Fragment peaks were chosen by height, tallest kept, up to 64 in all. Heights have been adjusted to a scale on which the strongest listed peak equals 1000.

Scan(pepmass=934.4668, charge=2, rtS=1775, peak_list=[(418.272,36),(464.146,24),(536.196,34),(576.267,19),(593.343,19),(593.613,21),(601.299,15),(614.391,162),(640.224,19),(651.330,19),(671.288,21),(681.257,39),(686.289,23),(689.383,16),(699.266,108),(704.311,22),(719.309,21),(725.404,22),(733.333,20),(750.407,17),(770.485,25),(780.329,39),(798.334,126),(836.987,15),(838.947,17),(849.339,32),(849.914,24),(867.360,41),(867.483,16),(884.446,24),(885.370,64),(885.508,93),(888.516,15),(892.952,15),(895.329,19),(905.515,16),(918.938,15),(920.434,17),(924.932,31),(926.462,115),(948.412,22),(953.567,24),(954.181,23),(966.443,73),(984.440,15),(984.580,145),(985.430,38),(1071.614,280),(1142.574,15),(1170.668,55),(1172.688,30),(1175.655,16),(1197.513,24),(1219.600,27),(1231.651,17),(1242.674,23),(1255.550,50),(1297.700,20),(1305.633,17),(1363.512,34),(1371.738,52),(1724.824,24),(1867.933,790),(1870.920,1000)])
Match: TAM(ox)ESYVSVNGVPVIASK (0.90)
Chemical formula: C81H134N20O28S; Mass error: -11.1 ppm; Share of listed intensity explained: 18%; Cleavages seen: 8 of 17; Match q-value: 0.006; Neutral mass: 1866.919 Da
Assignments:
418.27 → y4
614.39 → y6
770.49 → y8
536.20 → b5
699.27 → b6
798.33 → b7
885.37 → b8
984.44 → b9
867.48 → y9-NH3
681.26 → b6-H2O
780.33 → b7-H2O
867.36 → b8-H2O
966.44 → b9-H2O

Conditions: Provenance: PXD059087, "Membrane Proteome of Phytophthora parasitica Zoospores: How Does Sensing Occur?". Organism: Phytophthora nicotianae. Protein digestion was performed with trypsin. Acquisition was done on timsTOF Pro.